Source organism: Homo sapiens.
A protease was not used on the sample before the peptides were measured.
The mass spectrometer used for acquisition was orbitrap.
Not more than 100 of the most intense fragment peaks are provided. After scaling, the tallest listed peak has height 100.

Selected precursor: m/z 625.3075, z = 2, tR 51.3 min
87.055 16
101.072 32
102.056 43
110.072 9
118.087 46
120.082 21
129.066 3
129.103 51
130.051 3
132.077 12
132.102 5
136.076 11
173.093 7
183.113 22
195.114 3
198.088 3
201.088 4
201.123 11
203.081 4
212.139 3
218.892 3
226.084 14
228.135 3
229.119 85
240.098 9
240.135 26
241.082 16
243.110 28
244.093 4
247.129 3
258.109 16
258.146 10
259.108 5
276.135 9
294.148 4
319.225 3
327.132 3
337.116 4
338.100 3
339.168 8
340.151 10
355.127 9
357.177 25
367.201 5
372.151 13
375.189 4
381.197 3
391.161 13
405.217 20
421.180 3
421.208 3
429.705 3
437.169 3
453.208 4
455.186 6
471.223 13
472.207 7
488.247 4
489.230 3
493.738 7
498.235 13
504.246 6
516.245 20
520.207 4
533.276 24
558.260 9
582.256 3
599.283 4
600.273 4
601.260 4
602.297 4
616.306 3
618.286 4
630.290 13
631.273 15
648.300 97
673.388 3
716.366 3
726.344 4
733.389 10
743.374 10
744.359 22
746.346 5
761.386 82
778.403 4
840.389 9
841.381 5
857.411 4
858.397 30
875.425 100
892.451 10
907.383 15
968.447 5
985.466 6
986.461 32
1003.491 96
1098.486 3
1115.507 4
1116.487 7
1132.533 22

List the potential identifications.
KEFQDLNQEV
Reliability: 0.99

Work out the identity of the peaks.
118.087 is y1 | 247.129 is y2 | 375.189 is y3 | 489.230 is y4 | 258.146 is b2 | 405.217 is b3 | 533.276 is b4 | 648.300 is b5 | 761.386 is b6 | 381.197 is b6++ | 875.425 is b7 | 1003.491 is b8 | 1132.533 is b9 | 229.119 is y2-H2O | 357.177 is y3-H2O | 471.223 is y4-H2O | 472.207 is y4-NH3 | 240.135 is b2-H2O | 516.245 is b4-NH3 | 630.290 is b5-H2O | 631.273 is b5-NH3 | 743.374 is b6-H2O | 744.359 is b6-NH3 | 857.411 is b7-H2O | 858.397 is b7-NH3 | 429.705 is b7-NH3++ | 985.466 is b8-H2O | 986.461 is b8-NH3 | 493.738 is b8-NH3++ | 1115.507 is b9-NH3 | 558.260 is b9-NH3++ | 733.389 is a6 | 616.306 is prec-H2O++ | 228.135 is int LN | 240.098 is int QE-H2O | 243.110 is int NQ | 244.093 is int QD | 258.109 is int QE | 276.135 is int FQ | 372.151 is int NQE | 391.161 is int FQD | 504.246 is int FQDL | 520.207 is int EFQD | 87.055 is imm(N) | 101.072 is imm(Q) | 102.056 is imm(E) | 120.082 is imm(F)

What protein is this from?
Rho family-interacting cell polarization regulator 2 (RIPOR2, Q9Y4F9), residues 623 to 632.

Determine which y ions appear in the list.
y1, y2, y3 and y4.

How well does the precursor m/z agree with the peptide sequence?
Referenced to the computed m/z of 625.3066, the error is +1.5 ppm.

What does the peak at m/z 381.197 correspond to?
m/z 381.197 is b6++: the first 6 residues (KEFQDL), charge 2+.